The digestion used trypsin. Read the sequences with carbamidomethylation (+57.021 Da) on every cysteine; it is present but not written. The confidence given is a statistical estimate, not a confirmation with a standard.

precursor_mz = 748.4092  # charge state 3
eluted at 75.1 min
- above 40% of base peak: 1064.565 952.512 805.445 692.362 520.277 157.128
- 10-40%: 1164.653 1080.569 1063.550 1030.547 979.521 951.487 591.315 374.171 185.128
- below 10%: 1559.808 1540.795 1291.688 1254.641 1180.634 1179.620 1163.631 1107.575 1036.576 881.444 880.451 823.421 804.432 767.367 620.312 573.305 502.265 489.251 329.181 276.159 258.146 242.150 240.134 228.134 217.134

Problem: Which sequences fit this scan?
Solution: ALGSLDKHELVQFITAPFEK - 99%

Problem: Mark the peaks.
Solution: y2+ at 276.16, y4+ at 520.28, y5+ at 591.32, y6+ at 692.36, y7+ at 805.45, y8+ at 952.51, y9+ at 1080.57, y10+ at 1179.62, b2+ at 185.13, b3+ at 242.15, b4+ at 329.18, b9+ at 951.49, b10+ at 1064.57, b11+ at 1163.63, b12+ at 1291.69, y2-H2O+ at 258.15, y4-H2O+ at 502.27, y5-H2O+ at 573.31, y9-NH3+ at 1063.55, y13-H2O+ at 1540.80, b8-H2O+ at 804.43, a10+ at 1036.58, internal VQ at 228.13, internal PFE at 374.17

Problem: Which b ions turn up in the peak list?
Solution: b2, b3, b4, b9, b10, b11 and b12.